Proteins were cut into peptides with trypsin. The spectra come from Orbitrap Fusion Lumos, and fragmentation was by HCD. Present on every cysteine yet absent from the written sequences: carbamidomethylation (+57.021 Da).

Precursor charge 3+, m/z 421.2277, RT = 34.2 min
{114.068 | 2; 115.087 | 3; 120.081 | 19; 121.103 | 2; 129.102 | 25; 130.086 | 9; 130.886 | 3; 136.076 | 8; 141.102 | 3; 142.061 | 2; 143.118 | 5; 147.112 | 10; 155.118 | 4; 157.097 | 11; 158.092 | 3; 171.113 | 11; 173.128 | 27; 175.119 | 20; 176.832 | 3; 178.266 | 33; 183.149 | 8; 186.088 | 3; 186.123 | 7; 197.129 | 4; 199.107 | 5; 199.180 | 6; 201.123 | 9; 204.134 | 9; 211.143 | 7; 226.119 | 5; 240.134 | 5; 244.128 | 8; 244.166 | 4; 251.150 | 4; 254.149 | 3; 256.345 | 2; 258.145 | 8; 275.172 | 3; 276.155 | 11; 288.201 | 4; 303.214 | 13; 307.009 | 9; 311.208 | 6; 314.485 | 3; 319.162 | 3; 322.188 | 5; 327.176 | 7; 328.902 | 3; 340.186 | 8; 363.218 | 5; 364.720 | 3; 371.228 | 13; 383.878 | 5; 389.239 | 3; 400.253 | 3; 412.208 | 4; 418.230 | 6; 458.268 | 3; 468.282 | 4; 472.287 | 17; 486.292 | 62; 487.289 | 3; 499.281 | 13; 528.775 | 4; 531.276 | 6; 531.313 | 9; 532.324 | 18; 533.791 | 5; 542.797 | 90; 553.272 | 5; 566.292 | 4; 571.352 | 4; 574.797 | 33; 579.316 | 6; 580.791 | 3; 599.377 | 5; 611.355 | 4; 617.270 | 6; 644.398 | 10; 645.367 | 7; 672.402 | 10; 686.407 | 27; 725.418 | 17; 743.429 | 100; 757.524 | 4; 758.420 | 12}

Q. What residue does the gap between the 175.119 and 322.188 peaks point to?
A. A residue mass of 147.068, that of phenylalanine (F), matches the observed gap of 147.069.

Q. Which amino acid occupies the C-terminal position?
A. Arginine, R.

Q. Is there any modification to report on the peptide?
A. Yes; oxidation on M3.

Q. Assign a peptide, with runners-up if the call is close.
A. LSM[Oxidation]RPEPLFR
ID confidence: secure
Also possible: n/a

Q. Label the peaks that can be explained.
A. 120.081: F immonium, 158.092: y1-NH3, 173.128: a2, 175.119: y1, 201.123: b2, 322.188: y2, 499.281: y8-CH4SO^2, 531.276: y8^2, 532.324: y4, 542.797: y9-CH4SO^2, 574.797: y9^2, 758.420: y6

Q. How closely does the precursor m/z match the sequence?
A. Computed m/z 421.2289, giving -2.9 ppm error.

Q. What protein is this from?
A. Microtubule associated protein 1B (MAP1B, A0A096NBM8, Papio anubis), residues 507 to 516.

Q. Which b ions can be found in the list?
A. b2.

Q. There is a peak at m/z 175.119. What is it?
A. It is y1 at m/z 175.119: the last residue (R), charge 1+.